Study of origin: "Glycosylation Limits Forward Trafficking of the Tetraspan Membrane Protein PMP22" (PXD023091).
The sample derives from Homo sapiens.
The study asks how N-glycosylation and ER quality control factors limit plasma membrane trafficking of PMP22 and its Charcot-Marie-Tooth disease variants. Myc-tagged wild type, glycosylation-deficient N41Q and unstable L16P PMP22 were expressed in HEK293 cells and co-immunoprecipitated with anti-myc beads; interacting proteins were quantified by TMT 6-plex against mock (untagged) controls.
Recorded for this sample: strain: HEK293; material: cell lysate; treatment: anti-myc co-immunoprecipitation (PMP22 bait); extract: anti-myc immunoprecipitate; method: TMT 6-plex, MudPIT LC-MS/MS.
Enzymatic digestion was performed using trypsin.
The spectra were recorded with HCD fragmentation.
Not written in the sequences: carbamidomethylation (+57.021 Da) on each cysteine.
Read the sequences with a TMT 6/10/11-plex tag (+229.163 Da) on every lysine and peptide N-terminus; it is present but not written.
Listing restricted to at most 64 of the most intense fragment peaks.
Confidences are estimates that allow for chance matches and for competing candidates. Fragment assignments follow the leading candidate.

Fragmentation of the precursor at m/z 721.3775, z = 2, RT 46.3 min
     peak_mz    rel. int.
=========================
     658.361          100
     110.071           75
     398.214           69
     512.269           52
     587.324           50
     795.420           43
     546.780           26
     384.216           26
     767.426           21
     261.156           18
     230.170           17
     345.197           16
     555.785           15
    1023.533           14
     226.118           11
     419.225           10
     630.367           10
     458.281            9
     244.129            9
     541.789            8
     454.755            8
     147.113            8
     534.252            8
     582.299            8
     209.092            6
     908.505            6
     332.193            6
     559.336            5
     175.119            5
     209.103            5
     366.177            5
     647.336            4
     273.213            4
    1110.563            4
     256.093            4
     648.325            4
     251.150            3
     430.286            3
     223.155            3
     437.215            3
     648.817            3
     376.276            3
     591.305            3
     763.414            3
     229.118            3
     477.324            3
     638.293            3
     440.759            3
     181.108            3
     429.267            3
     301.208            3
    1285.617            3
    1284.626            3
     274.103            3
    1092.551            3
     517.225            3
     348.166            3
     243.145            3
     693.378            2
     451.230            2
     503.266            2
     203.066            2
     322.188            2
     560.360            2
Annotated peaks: no ion series assigned
Suggested sequence: none found